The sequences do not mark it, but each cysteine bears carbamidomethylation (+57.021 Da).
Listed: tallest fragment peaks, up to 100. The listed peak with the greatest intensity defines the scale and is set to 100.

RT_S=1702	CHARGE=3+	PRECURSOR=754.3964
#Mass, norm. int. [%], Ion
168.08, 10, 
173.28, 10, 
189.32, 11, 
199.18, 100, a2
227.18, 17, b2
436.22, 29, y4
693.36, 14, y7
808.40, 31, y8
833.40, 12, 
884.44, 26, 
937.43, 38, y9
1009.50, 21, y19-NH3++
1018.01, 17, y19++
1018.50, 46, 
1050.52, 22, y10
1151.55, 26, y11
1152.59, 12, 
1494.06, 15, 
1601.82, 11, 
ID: IIPDKTNNTLTIEDSGIGMTK - 90%
Modifications: none
Formula: C96H165N25O35S
Calculated mass: 2260.1621 Da
Mass error: +2.3 ppm
Intensity explained: 67%
Bond coverage: 7 of 20
Precursor neutral mass: 2260.167 Da
Stretches of unproven order: P3-L10, S15-I17, G18-K21

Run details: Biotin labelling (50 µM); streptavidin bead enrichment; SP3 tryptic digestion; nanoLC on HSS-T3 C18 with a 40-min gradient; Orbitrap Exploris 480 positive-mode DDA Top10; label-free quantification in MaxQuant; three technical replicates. Conditions of this sample: organism: Plasmodium falciparum; strain: NF54; extract: streptavidin pull-down of biotinylated proteins; method: nanoLC-MS/MS Orbitrap Exploris 480 DDA positive mode. Proteins were cut into peptides with trypsin. Precursor fragmentation: HCD.